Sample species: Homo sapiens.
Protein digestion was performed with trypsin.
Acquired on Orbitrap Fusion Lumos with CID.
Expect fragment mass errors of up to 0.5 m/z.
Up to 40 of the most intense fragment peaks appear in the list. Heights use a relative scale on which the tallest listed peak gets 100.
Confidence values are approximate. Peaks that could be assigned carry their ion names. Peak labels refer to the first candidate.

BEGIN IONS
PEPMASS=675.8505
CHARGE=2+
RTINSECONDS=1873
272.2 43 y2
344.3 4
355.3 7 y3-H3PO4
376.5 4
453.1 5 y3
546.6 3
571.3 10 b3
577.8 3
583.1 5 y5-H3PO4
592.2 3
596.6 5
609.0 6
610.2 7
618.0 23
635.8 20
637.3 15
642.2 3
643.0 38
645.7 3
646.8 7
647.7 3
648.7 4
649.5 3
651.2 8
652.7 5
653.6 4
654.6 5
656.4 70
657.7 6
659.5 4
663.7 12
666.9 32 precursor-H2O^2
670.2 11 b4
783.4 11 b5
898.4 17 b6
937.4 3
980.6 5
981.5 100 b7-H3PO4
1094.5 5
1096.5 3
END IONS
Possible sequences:
1. [+229.1629]-NNLVIDT[+79.9663]PR (near certain)
PTMs: a TMT 6/10/11-plex tag on the N-terminus and phosphorylation on T7; Molecular formula: C52[13C]4H97N15[15N]O20P; Theoretical neutral mass: 1349.6907 Da; Error: -3.2 ppm; Cleavages seen: 5 of 8; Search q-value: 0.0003; Observed mass: 1349.686 Da; Stretches of unproven order: N1-L3, P8-R9